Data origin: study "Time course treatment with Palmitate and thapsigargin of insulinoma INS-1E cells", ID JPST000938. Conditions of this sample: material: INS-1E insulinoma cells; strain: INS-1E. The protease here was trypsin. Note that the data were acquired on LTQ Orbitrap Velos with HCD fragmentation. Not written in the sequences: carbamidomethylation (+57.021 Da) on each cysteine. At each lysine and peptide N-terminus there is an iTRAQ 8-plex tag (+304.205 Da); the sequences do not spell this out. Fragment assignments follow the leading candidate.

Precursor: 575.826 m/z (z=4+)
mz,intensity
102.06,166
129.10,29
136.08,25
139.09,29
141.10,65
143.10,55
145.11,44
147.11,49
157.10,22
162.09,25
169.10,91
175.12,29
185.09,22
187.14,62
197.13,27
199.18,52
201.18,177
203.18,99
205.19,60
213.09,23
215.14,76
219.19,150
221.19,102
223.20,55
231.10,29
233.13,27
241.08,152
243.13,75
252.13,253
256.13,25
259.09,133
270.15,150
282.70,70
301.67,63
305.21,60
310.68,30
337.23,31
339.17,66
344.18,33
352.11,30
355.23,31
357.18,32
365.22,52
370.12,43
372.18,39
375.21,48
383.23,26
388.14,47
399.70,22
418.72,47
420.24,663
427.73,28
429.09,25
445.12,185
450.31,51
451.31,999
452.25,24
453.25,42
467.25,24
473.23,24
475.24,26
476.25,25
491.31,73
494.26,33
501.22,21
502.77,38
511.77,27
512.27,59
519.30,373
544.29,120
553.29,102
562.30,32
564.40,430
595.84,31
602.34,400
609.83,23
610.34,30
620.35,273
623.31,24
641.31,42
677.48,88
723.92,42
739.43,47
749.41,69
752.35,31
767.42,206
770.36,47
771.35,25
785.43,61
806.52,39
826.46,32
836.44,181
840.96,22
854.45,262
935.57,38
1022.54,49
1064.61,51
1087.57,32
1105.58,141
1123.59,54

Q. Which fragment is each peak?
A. imm. E at 102.06, internal-PA-CO at 141.10, internal-SP-CO at 157.10, internal-PA at 169.10, internal-SP at 185.09, internal-TI-CO at 187.14, internal-TI-H2O at 197.13, internal-TI at 215.14, internal-EE-CO at 231.10, internal-EE-H2O at 241.08, internal-IE at 243.13, internal-PAT-H2O at 252.13, internal-SPA at 256.13, internal-EE at 259.09, internal-PAT at 270.15, y2++ at 282.70, intact tag at 305.21, internal-TIE at 344.18, internal-SPAT at 357.18, internal-EEE-H2O at 370.12, internal-IEE at 372.18, internal-PATI at 383.23, internal-EEE at 388.14, b1 at 420.24, y1 at 451.31, internal-TIEE at 473.23, a2 at 491.31, internal-IEEE at 501.22, internal-PATIE at 512.27, b2 at 519.30, y2 at 564.40, b3-H2O at 602.34, b3 at 620.35, internal-PATIEE at 641.31, y3 at 677.48, y10++ at 723.92, a4 at 739.43, b4-H2O at 749.41, b4 at 767.42, y4 at 806.52, a5 at 826.46, b5-H2O at 836.44, y12++ at 840.96, b5 at 854.45, y5 at 935.57, b7 at 1022.54, y6 at 1064.61, b8-H2O at 1105.58, b8 at 1123.59

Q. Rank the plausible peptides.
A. DVTFSPATIEEELIK
Confidence: firm, 99%
Other possibilities: nothing close

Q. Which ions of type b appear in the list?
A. b1, b2, b3, b4, b5, b7 and b8.

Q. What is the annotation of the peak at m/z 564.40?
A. What appears at m/z 564.40 is y2, namely the last 2 residues (IK), charge 1+.

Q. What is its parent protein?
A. Mesencephalic astrocyte-derived neurotrophic factor (Manf, P0C5H9, Rattus norvegicus), residues 45 to 59; number of other genes with the same peptide: 1.

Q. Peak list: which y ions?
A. y1, y2, y3, y4, y5, y6, y10 and y12.